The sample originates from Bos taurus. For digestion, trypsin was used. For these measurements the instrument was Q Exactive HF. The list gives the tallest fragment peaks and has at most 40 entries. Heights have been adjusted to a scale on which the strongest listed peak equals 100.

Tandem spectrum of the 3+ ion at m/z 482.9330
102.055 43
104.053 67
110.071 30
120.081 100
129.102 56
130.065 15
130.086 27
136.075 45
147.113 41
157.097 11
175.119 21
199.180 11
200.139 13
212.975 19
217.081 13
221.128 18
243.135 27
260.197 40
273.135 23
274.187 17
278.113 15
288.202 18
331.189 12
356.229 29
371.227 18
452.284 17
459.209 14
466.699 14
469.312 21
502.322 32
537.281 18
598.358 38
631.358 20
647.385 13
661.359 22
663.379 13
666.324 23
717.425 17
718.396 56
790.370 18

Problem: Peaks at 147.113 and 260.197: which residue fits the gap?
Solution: Between the peaks lies a gap of 113.084, matching leucine or isoleucine (L/I), for which the residue mass is 113.084.

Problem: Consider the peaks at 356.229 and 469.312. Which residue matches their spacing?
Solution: Taking the difference yields 113.083, in agreement with leucine or isoleucine (L/I), residue mass 113.084.

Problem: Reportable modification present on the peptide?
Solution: No, there is none to report.

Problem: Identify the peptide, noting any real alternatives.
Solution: KNLIEMSELEIK (prob. 99%)

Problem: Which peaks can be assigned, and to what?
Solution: 147.113 is y1, 260.197 is y2, 502.322 is y4, 718.396 is y6, 356.229 is b3, 469.312 is b4, 598.358 is b5, 129.102 is y1-H2O, 130.086 is y1-NH3, 371.227 is y3-H2O, 537.281 is y9-H2O++, 452.284 is b4-NH3, 459.209 is SELE internal, 102.055 is imm. E, 104.053 is imm. M

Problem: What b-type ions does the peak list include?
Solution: b3, b4 and b5.

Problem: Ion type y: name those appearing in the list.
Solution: y1, y2, y4 and y6.

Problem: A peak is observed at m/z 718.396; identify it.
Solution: Ion y6 is the peak at m/z 718.396: the last 6 residues (SELEIK), charge 1+.

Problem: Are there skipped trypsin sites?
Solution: 1: after K1.